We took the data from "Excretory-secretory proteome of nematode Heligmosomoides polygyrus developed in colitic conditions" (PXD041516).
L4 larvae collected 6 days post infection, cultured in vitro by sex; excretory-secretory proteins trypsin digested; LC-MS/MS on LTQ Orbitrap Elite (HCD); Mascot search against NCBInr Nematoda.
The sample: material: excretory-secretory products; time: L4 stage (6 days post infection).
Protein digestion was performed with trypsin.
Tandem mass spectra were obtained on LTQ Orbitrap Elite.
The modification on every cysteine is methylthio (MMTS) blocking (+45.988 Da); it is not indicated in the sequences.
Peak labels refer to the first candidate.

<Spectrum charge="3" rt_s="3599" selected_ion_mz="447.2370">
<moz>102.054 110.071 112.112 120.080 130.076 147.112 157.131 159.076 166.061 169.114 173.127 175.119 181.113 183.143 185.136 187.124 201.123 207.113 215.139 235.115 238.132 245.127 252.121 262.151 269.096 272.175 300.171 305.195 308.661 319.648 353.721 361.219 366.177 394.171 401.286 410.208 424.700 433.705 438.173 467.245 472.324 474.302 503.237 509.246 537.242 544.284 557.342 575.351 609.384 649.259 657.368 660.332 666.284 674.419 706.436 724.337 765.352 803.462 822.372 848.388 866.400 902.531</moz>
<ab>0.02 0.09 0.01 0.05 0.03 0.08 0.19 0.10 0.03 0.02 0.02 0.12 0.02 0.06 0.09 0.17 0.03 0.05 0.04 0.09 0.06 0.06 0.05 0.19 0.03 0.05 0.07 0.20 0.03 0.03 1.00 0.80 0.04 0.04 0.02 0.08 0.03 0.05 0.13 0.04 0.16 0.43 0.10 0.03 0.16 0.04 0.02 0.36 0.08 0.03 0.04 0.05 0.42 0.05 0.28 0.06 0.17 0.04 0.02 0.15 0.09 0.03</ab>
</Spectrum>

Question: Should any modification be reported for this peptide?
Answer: No modification to report.

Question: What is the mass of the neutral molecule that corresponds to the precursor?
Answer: 1338.689 Da. Working: subtract the proton mass 1.00728 from the m/z, then multiply by 3.

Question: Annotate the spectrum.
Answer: 175.119 y1 | 262.151 y2 | 361.219 y3 | 181.113 y3^2+ | 474.302 y4 | 575.351 y5 | 674.419 y6 | 803.462 y7 | 902.531 y8 | 438.173 b4 | 537.242 b5 | 666.284 b6 | 765.352 b7 | 866.400 b8 | 433.705 b8^2+ | 245.127 y2-NH3 | 557.342 y5-H2O | 649.259 b6-NH3 | 848.388 b8-H2O | 424.700 b8-H2O^2+ | 159.076 a2 | 509.246 a5 | 173.127 internal VT-CO | 201.123 internal VT | 215.139 internal TI | 366.177 internal HVE | 102.054 immonium E | 110.071 immonium H

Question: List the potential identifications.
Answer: DANHVEVTIVSR (99%)

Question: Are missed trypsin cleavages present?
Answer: None were missed.

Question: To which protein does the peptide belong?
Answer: Uncharacterized protein (HPBE_LOCUS684, A0A183F3E1), residues 127 to 138; number of other genes with the same peptide: 1.